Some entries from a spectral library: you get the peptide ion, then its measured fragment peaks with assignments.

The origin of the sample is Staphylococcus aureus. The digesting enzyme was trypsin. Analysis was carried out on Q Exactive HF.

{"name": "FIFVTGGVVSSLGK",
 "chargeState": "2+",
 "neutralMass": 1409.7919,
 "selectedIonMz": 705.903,
 "ms2": [[104.053,18],[120.081,99,"imm. F"],[129.102,25,"y1-H2O+"],[130.086,14,"y1-NH3+"],[136.076,9],[147.113,19,"y1+"],[169.134,15],[183.149,10],[197.129,14],[199.181,82],[200.140,8],[201.124,9],[204.134,9,"y2+"],[211.144,11],[216.098,7,"int(TGG)"],[219.149,21],[226.119,12],[227.175,40],[228.134,14],[229.118,9],[233.165,65,"a2+"],[244.129,10],[246.091,22],[261.158,65,"b2+"],[325.187,18],[326.171,8],[359.174,10],[374.240,8],[404.251,9,"y4+"],[408.228,11,"b3+"],[436.229,7],[454.265,11],[471.293,100],[491.282,16,"y5+"],[582.325,9],[590.351,10,"y6+"],[713.420,11],[803.464,10,"y9+"],[828.446,15],[904.511,18,"y10+"]]}
Confidence: secure

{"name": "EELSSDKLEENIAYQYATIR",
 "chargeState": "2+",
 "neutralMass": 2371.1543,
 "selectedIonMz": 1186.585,
 "ms2": [[175.119,25,"y1+"],[201.123,9,"int(LS)"],[226.119,11],[231.097,13,"a2+"],[241.082,15,"b2-H2O+"],[244.129,14,"int(DK)"],[259.092,43,"b2+"],[313.150,8],[354.166,18,"b3-H2O+"],[372.176,12,"b3+"],[389.250,15,"y3+"],[403.182,11,"int(LSSD)"],[418.193,8,"int(SSDK)"],[423.187,9],[441.198,18,"b4-H2O+"],[460.288,20,"y4+"],[513.267,8],[531.277,12],[623.351,28,"y5+"],[751.409,33,"y6+"],[789.362,10,"b7+"],[856.452,11,"y14++"],[866.426,10],[884.436,31,"b8-H2O+"],[902.446,21,"b8+"],[914.472,50,"y7+"],[985.510,90,"y8+"],[1031.489,11,"b9+"],[1098.594,31,"y9+"],[1177.580,13,"precursor-H2O++"],[1212.637,52,"y10+"],[1341.680,62,"y11+"],[1452.710,11,"y12-H2O+"],[1453.707,11,"y12-NH3+"],[1470.722,100,"y12+"],[1583.806,75,"y13+"],[1711.901,16,"y14+"],[1826.926,11,"y15+"],[1913.958,10,"y16+"],[2000.995,8,"y17+"]]}
Confidence: secure

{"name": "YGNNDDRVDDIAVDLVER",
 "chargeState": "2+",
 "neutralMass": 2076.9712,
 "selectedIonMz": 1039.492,
 "ms2": [[158.093,5,"y1-NH3+"],[175.119,47,"y1+"],[226.118,5],[229.118,5,"int(DI)"],[269.124,6],[287.135,10,"y2-NH3+"],[304.162,7,"y2+"],[386.204,5,"y3-NH3+"],[403.230,8,"y3+"],[486.231,7,"int(DDRV)"],[516.314,100,"y4+"],[582.731,7,"b10++"],[601.257,6],[631.341,13,"y5+"],[700.381,42,"y12++"],[730.413,6,"y6+"],[757.894,36,"y13++"],[781.839,5,"b14++"],[801.447,15,"y7+"],[815.406,5,"y14++"],[835.331,8,"b7+"],[884.452,6],[914.530,64,"y8+"],[999.477,5],[1022.475,6],[1029.557,32,"y9+"],[1030.476,7],[1030.982,31,"precursor-NH3++"],[1049.427,32,"b9+"],[1144.584,16,"y10+"],[1147.429,7,"b10-NH3+"],[1164.455,62,"b10+"],[1243.653,14,"y11+"],[1277.530,5,"b11+"],[1348.576,9,"b12+"],[1447.645,5,"b13+"],[1545.651,5,"b14-NH3+"],[1562.671,45,"b14+"],[1875.865,5,"a17+"],[1903.865,9,"b17+"]]}
Confidence: secure